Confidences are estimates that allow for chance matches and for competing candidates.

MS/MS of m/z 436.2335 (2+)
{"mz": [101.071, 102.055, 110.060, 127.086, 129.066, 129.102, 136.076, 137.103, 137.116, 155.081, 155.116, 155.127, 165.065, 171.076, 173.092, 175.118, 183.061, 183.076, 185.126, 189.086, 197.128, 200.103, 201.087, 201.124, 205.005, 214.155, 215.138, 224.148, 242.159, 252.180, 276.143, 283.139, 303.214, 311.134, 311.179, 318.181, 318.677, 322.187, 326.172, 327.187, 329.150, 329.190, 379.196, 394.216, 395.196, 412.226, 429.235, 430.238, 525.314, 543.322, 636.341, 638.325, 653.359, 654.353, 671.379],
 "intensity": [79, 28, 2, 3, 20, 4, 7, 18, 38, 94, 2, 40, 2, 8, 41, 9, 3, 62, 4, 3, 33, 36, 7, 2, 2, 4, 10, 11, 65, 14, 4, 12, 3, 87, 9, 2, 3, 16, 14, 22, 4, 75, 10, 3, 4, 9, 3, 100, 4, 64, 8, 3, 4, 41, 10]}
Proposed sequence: EAQLTSSK[+8.0142], probability 0.99
Formula: C29[13C]6H62N8[15N]2O15
Calculated mass: 870.4538 Da
Precursor mass error: -1.6 ppm
Cleavages seen: 6 of 7
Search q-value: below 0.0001
From protein: DNA repair protein RAD50 (RAD50, Q92878)
Measured neutral mass: 870.452 Da
Stretches of unproven order: E1-A2
Fragment assignments:
mz,ion
101.07,imm(Q)
102.06,a1
137.12,y1-18
155.13,y1
171.08,internal TS-18
173.09,a2
183.08,b2-18
189.09,internal TS
197.13,internal LT-18
200.10,internal AQ
201.09,b2
215.14,internal LT
224.15,y2-18
242.16,y2
311.13,b3-18
311.18,y3-18
327.19,y6-18^2+
329.19,y3
412.23,y4-18
430.24,y4
525.31,y5-18
543.32,y5
654.35,y6-17
671.38,y6

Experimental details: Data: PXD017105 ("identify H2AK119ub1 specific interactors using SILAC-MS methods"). The analysed material came from Homo sapiens. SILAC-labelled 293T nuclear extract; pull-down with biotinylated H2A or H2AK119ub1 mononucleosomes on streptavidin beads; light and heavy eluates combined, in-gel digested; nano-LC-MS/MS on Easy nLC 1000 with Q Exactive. Sample details: strain: HEK293T; material: nuclear extract pull-down; extract: mononucleosome pull-down, in-gel digest; bait: H2AK119ub1 mononucleosome and unmodified H2A mononucleosome mixed. Protease for the digest: trypsin. The peptide ions were fragmented by HCD; the mass spectrometer was Q Exactive.